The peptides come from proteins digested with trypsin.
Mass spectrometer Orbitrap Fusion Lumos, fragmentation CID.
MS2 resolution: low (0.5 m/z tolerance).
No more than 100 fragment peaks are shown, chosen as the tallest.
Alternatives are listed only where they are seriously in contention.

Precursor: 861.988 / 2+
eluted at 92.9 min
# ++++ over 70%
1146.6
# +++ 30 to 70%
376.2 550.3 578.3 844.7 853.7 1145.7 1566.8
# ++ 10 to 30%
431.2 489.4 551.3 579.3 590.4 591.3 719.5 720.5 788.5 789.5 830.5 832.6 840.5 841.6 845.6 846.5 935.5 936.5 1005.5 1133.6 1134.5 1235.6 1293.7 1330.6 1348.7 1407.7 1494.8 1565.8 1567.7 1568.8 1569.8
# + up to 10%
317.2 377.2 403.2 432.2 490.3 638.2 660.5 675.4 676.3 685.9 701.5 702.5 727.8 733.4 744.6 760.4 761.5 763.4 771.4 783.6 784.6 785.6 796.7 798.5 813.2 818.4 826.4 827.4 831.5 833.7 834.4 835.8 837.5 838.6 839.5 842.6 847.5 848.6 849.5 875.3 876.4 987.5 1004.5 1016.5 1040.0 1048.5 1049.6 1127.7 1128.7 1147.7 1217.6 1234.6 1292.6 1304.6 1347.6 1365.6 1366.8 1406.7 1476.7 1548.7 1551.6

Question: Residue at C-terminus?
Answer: Lysine, K.

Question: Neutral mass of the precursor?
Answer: That works out to 1721.961 Da: (m/z − 1.00728) × 2.

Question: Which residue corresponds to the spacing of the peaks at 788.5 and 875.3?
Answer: Difference 86.8, in line with serine (S) (residue mass 87.0).

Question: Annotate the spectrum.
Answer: 317.2 b1; 376.2 y1; 377.2 y1 M+1; 403.2 a2; 431.2 b2; 432.2 b2 M+1; 489.4 y2; 550.3 a3; 578.3 b3; 590.4 y3; 675.4 b4; 701.5 y4-H2O; 719.5 y4; 760.4 a5; 771.4 b5-NH3; 788.5 b5; 830.5 y5-H2O; 848.6 y5; 849.5 y5 M+1; 875.3 b6; 935.5 y6; 987.5 b7-NH3; 1004.5 b7; 1048.5 y7; 1127.7 y8-H2O; 1128.7 y8-NH3; 1133.6 b8; 1145.7 y8; 1217.6 b9-NH3; 1234.6 b9; 1292.6 y9; 1330.6 b10-NH3; 1347.6 b10; 1406.7 y10

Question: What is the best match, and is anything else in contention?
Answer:
- [+229.1629]-SNFPISEETIK[+229.1629] [99%]